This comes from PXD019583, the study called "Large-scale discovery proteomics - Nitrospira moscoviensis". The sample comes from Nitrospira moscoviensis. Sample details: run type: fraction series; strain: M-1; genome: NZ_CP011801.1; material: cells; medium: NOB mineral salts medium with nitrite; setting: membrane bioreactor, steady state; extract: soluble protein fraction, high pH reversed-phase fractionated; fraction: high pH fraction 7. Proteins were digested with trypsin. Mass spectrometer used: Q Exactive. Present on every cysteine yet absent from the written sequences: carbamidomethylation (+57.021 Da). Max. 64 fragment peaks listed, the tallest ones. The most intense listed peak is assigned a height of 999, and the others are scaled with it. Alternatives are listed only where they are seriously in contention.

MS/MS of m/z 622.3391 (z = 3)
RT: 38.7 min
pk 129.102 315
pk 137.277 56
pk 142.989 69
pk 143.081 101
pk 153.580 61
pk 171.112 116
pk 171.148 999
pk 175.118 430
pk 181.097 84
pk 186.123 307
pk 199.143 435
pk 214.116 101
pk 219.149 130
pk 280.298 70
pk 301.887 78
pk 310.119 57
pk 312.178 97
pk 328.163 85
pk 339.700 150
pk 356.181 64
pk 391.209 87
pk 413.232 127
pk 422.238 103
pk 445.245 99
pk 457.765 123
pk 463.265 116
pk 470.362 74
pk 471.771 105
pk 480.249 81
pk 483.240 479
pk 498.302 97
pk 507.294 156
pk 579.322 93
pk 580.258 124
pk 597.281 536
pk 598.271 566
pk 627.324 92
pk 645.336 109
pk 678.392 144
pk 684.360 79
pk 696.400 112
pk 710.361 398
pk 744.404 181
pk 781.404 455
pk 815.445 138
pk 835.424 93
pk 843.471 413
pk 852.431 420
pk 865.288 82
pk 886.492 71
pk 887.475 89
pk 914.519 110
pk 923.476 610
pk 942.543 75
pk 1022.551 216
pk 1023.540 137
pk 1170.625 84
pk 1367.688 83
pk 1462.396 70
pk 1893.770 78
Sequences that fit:
1) VVGKNPTFVAAALNGNHR [very high]
Chemical formula: C82H133N27O23 | Share of listed intensity explained: 71% | Backbone bonds with an ion: 12 of 17 | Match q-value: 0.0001 | From protein: Cyanate hydratase (cynS, A0A0K2GAS4) | Residues: 27-44 | Organism: Nitrospira moscoviensis
Labelled peaks: 171.148 a2+ | 923.476 y9+ | 597.281 y5+ | 483.240 y4+ | 781.404 y7+ | 199.143 b2+ | 175.118 y1+ | 852.431 y8+ | 843.471 b8+ | 710.361 y6+ | 186.123 int GK | 1022.551 y10+ | 507.294 b10++ | 339.700 b7-H2O++ | 678.392 b7-H2O+ | 413.232 b8-H2O++ | 580.258 y5-NH3+ | 171.112 int VA | 463.265 b9-NH3++ | 696.400 b7+ | 471.771 b9++ | 422.238 b8++ | 143.081 int AA | 214.116 int AAA | 445.245 int PTFV | 498.302 b5+ | 312.178 y2+ | 835.424 y8-NH3+ | 627.324 y12-NH3++ | 391.209 y7++ | 684.360 y13++ | 942.543 b9+